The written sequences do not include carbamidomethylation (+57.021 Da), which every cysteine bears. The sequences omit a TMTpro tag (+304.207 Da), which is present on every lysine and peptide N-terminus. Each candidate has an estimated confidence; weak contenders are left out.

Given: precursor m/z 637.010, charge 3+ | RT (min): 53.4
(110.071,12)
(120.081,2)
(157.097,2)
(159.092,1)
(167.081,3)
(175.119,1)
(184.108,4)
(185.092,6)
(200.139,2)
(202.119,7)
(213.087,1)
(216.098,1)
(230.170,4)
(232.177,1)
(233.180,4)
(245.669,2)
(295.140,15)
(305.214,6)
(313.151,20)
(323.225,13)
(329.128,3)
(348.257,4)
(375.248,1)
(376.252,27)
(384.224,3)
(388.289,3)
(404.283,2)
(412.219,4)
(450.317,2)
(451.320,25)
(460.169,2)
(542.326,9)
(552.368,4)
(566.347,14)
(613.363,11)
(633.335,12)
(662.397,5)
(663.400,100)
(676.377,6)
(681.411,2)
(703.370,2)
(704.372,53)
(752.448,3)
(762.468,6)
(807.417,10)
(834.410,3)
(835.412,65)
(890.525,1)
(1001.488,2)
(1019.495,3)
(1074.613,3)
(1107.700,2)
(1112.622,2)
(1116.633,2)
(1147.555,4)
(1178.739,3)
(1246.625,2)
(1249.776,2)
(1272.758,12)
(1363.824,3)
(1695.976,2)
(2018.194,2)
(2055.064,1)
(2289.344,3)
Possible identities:
1) APCAMPSQVPDK	firm
Mods: only the fixed ones
Molecular formula: C70[13C]14H139N17[15N]4O24S2
Calculated mass: 1908.0094 Da
Share of listed intensity explained: 75%
Protein's organism: Rattus norvegicus
Measured neutral mass: 1908.008 Da
Residues the ladder does not order: P2-C3, P6-S7
Explained peaks: y1+ +K at 451.32, y2+ +D at 566.35, y3+ +P at 663.40, y4+ +V at 762.47, y5+ +Q at 890.53, y7+ +PS at 1074.61, b1+ +A at 376.25, b3+ +PC at 633.34, b4+ +A at 704.37, b5+ +M at 835.41, b7+ +PS at 1019.50, b8+ +Q at 1147.56, b9+ +V at 1246.63, b7-H2O+ at 1001.49, a1+ at 348.26, a4+ at 676.38, a5+ at 807.42, int(PS-CO) at 157.10, int(PS-H2O) at 167.08, int(PS) at 185.09, int(PD) at 213.09, int(SQ) at 216.10, int(PSQ-H2O) at 295.14, int(PSQ) at 313.15, int(PCA) at 329.13, int(PSQV) at 412.22, int(PCAM) at 460.17, cleaved tag at 305.21

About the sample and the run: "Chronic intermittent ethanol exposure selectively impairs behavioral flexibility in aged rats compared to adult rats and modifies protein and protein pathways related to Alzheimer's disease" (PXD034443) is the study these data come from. The sample under study is from Rattus norvegicus. Sample details: material: hippocampus; time: aged (70 weeks old at start); tmt mix: ethanol gavage and water gavage rats; fraction: 2. Proteins were digested with trypsin. Spectrometer: Q Exactive HF.